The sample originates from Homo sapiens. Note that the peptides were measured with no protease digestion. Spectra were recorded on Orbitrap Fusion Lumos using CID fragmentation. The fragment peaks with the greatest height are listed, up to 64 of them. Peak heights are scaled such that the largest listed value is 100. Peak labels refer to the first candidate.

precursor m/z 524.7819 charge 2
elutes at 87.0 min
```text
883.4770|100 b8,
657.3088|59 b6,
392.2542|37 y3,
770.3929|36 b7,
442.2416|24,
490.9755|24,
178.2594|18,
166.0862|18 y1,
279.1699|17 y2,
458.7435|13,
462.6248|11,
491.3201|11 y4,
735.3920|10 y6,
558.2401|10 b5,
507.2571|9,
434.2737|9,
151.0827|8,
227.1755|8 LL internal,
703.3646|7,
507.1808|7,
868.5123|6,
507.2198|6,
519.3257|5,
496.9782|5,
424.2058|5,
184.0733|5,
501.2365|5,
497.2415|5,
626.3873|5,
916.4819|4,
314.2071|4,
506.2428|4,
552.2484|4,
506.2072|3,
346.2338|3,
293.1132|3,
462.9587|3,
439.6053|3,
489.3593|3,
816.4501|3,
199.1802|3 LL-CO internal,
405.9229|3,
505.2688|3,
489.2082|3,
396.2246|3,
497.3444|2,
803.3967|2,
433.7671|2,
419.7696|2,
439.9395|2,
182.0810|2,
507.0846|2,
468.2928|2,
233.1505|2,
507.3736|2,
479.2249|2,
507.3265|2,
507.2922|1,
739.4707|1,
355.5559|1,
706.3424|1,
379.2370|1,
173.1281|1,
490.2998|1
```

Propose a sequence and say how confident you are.
- IEADEVLLF [99%]